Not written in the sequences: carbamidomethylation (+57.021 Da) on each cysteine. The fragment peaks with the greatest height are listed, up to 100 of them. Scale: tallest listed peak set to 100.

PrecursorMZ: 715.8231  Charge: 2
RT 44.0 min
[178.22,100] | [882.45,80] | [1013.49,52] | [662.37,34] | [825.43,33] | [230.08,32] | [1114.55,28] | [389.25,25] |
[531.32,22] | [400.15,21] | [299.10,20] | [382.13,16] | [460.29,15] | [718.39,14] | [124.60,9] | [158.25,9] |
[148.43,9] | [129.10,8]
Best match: DNSTMGYMAAK[GG]K
Estimated confidence: 0.98
Matched intensity: 70%
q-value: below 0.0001
Observed mass: 1429.632 Da
Stretches of unproven order: D1-N2, K11-K12
Peaks accounted for:
y1-H2O: 129.10
b2: 230.08
b3-H2O: 299.10
y2: 389.25
b4-H2O: 400.15
y3: 460.29
y4: 531.32
y5: 662.37
y6: 825.43
y7: 882.45
y8: 1013.49
y9: 1114.55

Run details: Species of origin: Homo sapiens. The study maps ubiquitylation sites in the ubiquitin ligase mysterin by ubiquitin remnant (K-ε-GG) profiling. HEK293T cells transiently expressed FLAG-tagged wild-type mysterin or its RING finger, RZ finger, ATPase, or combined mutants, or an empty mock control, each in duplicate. Recorded for this sample: strain: HEK293T; material: cells; genotype: mysterin ATPase mutant (K2426A/K2775A) overexpression; extract: K-ε-GG ubiquitin remnant peptide enrichment. Proteins were proteolysed with trypsin. Data were collected with HCD fragmentation on Orbitrap Fusion Lumos.